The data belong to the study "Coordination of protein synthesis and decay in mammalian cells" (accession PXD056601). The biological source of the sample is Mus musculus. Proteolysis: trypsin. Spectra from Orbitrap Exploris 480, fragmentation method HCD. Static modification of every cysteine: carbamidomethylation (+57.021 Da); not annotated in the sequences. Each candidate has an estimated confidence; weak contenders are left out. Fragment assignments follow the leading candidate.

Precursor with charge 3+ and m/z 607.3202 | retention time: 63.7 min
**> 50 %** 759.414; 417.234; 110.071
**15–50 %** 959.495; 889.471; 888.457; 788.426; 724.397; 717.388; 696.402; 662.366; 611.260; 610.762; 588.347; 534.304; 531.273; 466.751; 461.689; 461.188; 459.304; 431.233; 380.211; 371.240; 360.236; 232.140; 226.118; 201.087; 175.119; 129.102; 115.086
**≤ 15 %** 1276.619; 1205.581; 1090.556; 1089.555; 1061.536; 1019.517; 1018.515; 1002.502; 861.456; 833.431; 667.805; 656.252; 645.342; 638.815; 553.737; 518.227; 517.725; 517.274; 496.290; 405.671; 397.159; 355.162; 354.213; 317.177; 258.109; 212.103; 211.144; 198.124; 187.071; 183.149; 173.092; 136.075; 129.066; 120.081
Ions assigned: y6 at 759.414, immonium H at 110.071, b7 2+ at 431.233, b6 at 724.397, int PQ at 226.118, y1 at 175.119, b8 2+ at 466.751, y4 at 534.304, y8 at 959.495, y6 2+ at 380.211, y3 at 371.240, y7 at 888.457, a6 at 696.402, b9 2+ at 531.273, y5 at 662.366, int AE at 201.087, int AE-CO at 173.092, int EPQY at 518.227, b9 at 1061.536, y4-NH3 at 517.274, int PQ-CO at 198.124, immonium Y at 136.075, b7 at 861.456, y3-NH3 at 354.213, int ERPI at 496.290, int EPQ at 355.162
Rank 1: LDERPIHAEPQYPVR (confident)
Molecular formula: C81H126N24O24 | Monoisotopic mass: 1818.9377 Da | Organism: Mus musculus | Order not fixed by the main ion series: L1-I6, P13-V14
Probable co-eluting peptide: LPQEEGDHQIADAETAEEVKGR [z=4] - b2 at 211.144, y2 at 232.140, y3 at 360.236, y4 at 459.304, y5 at 588.347, y6 at 717.388, y7 at 788.426, y8 at 889.471, y9 at 1018.515, y10 at 1089.555